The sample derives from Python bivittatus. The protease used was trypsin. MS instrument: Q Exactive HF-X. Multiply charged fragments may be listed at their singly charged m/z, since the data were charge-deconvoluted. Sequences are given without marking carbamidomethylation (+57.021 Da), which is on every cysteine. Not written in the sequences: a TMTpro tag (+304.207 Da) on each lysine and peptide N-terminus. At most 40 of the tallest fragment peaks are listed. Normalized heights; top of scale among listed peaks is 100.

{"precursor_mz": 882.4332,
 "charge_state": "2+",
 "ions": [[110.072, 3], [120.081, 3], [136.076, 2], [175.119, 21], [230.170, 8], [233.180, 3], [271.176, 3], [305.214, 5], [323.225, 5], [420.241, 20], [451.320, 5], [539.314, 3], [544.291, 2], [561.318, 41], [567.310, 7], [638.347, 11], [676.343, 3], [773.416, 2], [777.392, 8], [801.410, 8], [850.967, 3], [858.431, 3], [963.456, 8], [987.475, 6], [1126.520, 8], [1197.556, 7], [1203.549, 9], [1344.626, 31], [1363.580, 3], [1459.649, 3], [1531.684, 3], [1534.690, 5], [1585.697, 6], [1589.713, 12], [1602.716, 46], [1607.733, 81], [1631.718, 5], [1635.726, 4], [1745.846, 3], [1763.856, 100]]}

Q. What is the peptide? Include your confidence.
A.
1. DFAYGETDCLIR	99%

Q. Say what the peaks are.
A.
* 175.119 = y1
* 561.318 = y4
* 676.343 = y5
* 777.392 = y6
* 963.456 = y8
* 1126.520 = y9
* 1197.556 = y10
* 1344.626 = y11
* 420.241 = b1
* 567.310 = b2
* 638.347 = b3
* 801.410 = b4
* 858.431 = b5
* 987.475 = b6
* 1203.549 = b8
* 1363.580 = b9
* 271.176 = y2-NH3
* 544.291 = y4-NH3
* 539.314 = a2
* 773.416 = a4
* 1763.856 = p
* 120.081 = F immonium
* 136.076 = Y immonium
* 305.214 = whole tag

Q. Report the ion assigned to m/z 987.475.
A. m/z: 987.475 | Ion: b6 | Description: the first 6 residues (DFAYGE), charge 1+